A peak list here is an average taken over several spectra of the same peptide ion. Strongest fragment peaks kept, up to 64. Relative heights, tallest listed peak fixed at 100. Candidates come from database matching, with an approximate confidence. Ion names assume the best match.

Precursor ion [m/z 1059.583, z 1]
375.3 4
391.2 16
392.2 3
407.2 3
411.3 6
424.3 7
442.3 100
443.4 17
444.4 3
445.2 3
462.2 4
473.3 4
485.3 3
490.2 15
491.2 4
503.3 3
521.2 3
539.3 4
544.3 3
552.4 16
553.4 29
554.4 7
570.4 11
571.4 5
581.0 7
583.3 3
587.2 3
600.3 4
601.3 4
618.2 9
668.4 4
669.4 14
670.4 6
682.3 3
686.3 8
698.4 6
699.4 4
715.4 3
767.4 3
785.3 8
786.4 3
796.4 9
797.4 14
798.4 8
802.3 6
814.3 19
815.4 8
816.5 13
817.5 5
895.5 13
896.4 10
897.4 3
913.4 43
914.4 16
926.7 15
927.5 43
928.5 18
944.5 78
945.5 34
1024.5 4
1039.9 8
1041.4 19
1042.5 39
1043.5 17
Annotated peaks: 442.3 y4, 570.4 y5 +Q, 669.4 y6 +V, 816.5 y7 +F, 944.5 y8 +Q, 391.2 b3 +DQF, 490.2 b4 +V, 618.2 b5 +Q, 814.3 b7 +PV, 913.4 b8 +V, 927.5 y8-NH3, 600.3 b5-H2O, 796.4 b7-H2O, 895.5 b8-H2O, 1042.5 precursor-NH3, 392.2 b3 M+1, 443.4 y4 M+1, 491.2 b4 M+1, 571.4 y5 M+1, 670.4 y6 M+1, 815.4 b7 M+1, 817.5 y7 M+1, 914.4 b8 M+1, 928.5 y8-NH3 M+1, 945.5 y8 M+1
Putative peptide: DQFVQPVVK
How sure: almost certain
Mods: none
Molecular formula: C49H78N12O14
Share of listed intensity explained: 67%
From protein: Osmotically-inducible putative lipoprotein OsmE (osmE, P0ADB1)
Location: 29-37
Residues whose order the peaks leave open: P6-V7

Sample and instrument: Species of origin: Escherichia coli. The technique used to fragment the peptides was CID. Fragment m/z values are accurate only to about 0.5.